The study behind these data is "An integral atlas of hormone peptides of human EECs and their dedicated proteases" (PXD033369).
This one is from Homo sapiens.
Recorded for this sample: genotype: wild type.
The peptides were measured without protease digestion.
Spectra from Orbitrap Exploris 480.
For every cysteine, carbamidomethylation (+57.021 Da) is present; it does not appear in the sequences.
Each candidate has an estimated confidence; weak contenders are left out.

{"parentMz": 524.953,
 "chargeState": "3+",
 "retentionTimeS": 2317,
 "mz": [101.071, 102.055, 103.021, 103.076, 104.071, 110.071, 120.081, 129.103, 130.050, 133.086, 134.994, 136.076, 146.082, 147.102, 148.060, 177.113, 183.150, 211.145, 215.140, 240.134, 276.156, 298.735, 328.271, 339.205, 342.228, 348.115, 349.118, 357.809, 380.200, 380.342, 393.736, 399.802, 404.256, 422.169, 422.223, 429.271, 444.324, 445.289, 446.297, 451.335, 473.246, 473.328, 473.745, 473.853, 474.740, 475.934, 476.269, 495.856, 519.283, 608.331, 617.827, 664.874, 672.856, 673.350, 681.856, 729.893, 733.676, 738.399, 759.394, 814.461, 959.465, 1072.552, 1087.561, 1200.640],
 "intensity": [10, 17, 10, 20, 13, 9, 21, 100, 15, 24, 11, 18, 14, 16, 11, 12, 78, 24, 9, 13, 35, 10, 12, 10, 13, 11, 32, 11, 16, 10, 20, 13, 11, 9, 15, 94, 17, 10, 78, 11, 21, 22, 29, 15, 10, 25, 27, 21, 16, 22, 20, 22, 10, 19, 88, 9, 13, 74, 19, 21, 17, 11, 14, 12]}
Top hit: PLQVRGYPEEKKE [near certain]
Elemental formula: C70H113N19O22 | Calculated monoisotopic mass: 1571.8308 Da | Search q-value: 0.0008 | From protein: Chromogranin-A (CHGA, P10645) | Organism: Homo sapiens | Neutral mass: 1571.837 Da
Explained peaks:
m/z 148.06: y1
m/z 276.16: y2
m/z 404.26: y3
m/z 759.39: y6
m/z 380.20: y6++
m/z 617.83: y10++
m/z 681.86: y11++
m/z 738.40: y12++
m/z 211.15: b2
m/z 339.21: b3
m/z 814.46: b7
m/z 130.05: y1-H2O
m/z 672.86: y11-H2O++
m/z 673.35: y11-NH3++
m/z 729.89: y12-NH3++
m/z 183.15: a2
m/z 519.28: precursor-NH3+++
m/z 101.07: imm(Q)
m/z 102.06: imm(E)
m/z 136.08: imm(Y)